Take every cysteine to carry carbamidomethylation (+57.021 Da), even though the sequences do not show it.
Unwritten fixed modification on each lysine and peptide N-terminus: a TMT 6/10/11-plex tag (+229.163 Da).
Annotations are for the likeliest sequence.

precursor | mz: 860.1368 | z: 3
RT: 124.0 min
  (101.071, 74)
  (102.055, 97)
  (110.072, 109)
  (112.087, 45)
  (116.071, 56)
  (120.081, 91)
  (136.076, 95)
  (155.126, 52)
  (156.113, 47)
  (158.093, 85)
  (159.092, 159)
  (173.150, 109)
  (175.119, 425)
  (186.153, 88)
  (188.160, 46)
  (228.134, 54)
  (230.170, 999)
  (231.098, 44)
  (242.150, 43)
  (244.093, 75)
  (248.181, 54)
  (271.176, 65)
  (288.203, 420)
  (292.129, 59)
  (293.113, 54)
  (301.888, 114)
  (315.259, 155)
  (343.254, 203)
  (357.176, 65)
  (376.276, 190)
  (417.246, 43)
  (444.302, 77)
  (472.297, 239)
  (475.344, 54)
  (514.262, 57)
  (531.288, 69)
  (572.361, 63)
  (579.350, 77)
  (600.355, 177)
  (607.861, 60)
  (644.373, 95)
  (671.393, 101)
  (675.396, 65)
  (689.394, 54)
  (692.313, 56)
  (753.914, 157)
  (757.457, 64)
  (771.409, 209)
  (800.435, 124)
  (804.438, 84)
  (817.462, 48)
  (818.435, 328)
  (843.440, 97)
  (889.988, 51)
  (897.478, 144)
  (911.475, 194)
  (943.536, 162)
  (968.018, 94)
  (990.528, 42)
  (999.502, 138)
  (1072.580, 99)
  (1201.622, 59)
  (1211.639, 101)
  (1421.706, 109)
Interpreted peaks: immonium Q 101.07 | immonium E 102.06 | immonium R-NH3 112.09 | immonium Y 136.08 | y1-NH3 158.09 | immonium W 159.09 | y1 175.12 | int. LN 228.13 | whole tag 230.17 | int. NE 244.09 | y2-NH3 271.18 | y2 288.20 | int. YE 293.11 | a1 315.26 | b1 343.25 | int. LNE 357.18 | y3 417.25 | a2 444.30 | b2 472.30 | y4-NH3 514.26 | y4 531.29 | a3 572.36 | b6++ 579.35 | b3 600.36 | b7++ 607.86 | y5 644.37 | b4 671.39 | b8++ 689.39 | b9++ 753.91 | y6 757.46 | b5 800.44 | b10++ 818.44 | y12++ 889.99 | b11++ 911.48 | y7 943.54 | b12++ 968.02 | y8 1072.58 | y9 1201.62 | y11 1421.71
First choice: LEQAEKGYEEWLLNEIR, probability 99%
Mods: only the fixed ones; Chemical formula: C111[13C]8H186N26[15N]2O35; Calculated monoisotopic mass: 2577.3844 Da; Cleavages seen: 16 of 16; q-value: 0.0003; Order not shown by the fragments: none

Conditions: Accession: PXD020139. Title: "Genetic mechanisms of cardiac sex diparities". Sample origin: Mus musculus. Experimental condition: material: heart; mixed conditions: sexes and strains or genotypes in one TMT set; fraction: 3. Protease for the digest: trypsin. Tandem mass spectra were obtained on Q Exactive HF by means of HCD fragmentation.